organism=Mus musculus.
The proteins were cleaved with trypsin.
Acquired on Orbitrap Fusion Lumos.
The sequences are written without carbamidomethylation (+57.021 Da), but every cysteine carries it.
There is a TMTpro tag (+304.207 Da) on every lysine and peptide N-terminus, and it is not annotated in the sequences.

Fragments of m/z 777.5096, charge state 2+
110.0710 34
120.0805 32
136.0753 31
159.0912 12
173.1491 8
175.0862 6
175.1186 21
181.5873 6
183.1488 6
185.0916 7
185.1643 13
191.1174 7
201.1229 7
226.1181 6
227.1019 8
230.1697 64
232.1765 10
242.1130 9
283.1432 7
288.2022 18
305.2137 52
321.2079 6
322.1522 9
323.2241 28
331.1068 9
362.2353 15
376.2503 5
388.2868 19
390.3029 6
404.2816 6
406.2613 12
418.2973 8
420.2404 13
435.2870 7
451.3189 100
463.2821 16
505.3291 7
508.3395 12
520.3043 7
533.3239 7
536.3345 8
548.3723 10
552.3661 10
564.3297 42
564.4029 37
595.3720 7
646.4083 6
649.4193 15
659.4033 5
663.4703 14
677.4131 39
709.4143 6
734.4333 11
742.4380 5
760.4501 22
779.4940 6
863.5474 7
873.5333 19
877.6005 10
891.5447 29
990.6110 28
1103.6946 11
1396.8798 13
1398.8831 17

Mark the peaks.
451.32 (y1), 564.40 (y2), 663.47 (y3), 877.60 (y5), 362.24 (b1), 463.28 (b2), 564.33 (b3), 677.41 (b4), 891.54 (b6), 990.61 (b7), 1103.69 (b8), 659.40 (b4-H2O), 760.45 (b5-H2O), 873.53 (b6-H2O), 435.29 (a2), 536.33 (a3), 649.42 (a4), 863.55 (a6), 305.21 (intact tag)

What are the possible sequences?
GTTITLVLK (confident)

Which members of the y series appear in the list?
y1, y2, y3 and y5.

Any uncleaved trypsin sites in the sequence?
Missed cleavages: none.

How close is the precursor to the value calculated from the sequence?
Calculation gives m/z 777.5097, hence an error of -0.2 ppm.

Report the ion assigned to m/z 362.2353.
That peak, m/z 362.2353, is b1: the first residue (G), charge 1+.